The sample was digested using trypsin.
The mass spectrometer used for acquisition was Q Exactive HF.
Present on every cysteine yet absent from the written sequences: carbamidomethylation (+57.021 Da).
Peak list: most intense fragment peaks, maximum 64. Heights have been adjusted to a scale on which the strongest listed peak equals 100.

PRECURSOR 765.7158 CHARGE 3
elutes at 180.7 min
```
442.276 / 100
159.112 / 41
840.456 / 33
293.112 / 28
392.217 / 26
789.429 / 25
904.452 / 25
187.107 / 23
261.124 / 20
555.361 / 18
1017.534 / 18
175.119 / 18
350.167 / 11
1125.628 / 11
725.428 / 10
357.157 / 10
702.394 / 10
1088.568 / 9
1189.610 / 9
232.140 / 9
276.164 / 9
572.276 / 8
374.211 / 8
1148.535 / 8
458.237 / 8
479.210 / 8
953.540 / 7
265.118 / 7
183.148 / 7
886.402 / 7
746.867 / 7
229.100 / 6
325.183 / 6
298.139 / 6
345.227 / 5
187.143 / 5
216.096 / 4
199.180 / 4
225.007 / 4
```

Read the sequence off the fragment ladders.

The precursor m/z of 765.7158 at charge 3+ translates to a neutral mass of 2294.126 Da.

The y-ion series, read from the C-terminus, with a start of 19.018 (water plus a proton):
y1 175.119: +156.101 = R
y2 232.140: +57.021 = G
y3 345.227: +113.087 = L/I
y4 442.276: +97.049 = P
y5 555.361: +113.085 = L/I
y6 702.394: +147.033 = M(+15.99)
y7 789.429: +87.035 = S
y8 904.452: +115.023 = D
y9 1017.534: +113.082 = L/I
y10 1088.568: +71.034 = A
y11 1189.610: +101.042 = T
From the final y ion to the whole peptide (MH+): 1105.52 = a gap (residues unknown)

The b series goes from the N-terminus, and its starting value is a proton (1.007):
b2 187.107: +186.100 = tentatively S + V, order unknown
b3 350.167: +163.060 = Y
b4 479.210: +129.043 = E

Given the precursor mass, the b ion at 479.210 and the y ion at 1189.610 break bonds that are 627.32 apart: a gap (residues unknown)

Combined: (186.100 Da)YE(627.32 Da)TALDSM(+15.99)LPLGR. These steps give only the mass of each gap. L = Leu or Ile.

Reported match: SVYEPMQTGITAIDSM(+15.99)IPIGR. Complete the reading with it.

186.100: SV, 186.100 by calculation
627.32: PMQTGI, 627.305 by calculation
Calculated mass 2294.129 Da; observed 2294.126 Da.

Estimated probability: 0.99
Assigned peaks: y4 442.28, a2 159.11, y8-64 840.46, YE internal 293.11, y7 789.43, y8 904.45, b2 187.11, M(+15.99)I internal 261.12, y5 555.36, y9 1017.53, y1 175.12, b3 350.17, y11-64 1125.63, y7-64 725.43, PMQ internal 357.16, y6 702.39, y10 1088.57, y11 1189.61, y2 232.14, b4 479.21, y9-64 953.54, YE-28 internal 265.12, PM internal 229.10, y3 345.23